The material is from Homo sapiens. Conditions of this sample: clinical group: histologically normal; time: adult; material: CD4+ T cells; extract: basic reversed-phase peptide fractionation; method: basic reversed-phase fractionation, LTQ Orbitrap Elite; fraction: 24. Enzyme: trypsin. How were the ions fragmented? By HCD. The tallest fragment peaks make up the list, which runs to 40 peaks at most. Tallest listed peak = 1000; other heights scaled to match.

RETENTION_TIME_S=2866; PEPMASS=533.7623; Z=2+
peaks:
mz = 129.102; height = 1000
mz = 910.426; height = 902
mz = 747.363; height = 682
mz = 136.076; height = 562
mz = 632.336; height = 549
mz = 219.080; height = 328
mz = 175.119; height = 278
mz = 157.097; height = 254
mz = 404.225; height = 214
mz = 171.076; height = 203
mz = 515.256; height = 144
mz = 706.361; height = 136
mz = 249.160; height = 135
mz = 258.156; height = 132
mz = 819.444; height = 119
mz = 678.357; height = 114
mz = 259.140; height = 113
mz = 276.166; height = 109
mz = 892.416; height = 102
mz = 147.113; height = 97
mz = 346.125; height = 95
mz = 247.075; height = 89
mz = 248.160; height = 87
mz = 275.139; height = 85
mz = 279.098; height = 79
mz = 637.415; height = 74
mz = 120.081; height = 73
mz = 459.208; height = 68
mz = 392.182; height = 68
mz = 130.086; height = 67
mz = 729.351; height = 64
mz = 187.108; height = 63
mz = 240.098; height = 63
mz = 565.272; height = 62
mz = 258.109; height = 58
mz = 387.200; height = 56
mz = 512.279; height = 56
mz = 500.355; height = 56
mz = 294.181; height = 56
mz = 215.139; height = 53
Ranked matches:
#1 (+43.01)-IYDVEQTR (confidence 99%)
Modifications: carbamylation on the N-terminus | Molecular formula: C45H71N13O17 | Theoretical neutral mass: 1065.5091 Da | Intensity explained: 70% | Bond coverage: 6 of 7 | Protein: Ras GTPase-activating-like protein IQGAP2 (IQGAP2, Q13576) | Precursor neutral mass: 1065.510 Da | Order taken from the database: V4-E5
Annotated peaks:
  129.10 a(1)
  910.43 y(7)
  747.36 y(6)
  136.08 Imm-Y
  632.34 y(5)
  175.12 y(1)
  157.10 b(1)
  404.23 y(3)
  515.26 y(4)-H2O
  258.16 y(2)-H2O
  259.14 y(2)-NH3
  276.17 y(2)
  279.10 internal-YD
  729.35 y(6)-H2O
  240.10 internal-EQ-H2O
  258.11 internal-EQ
  387.20 y(3)-NH3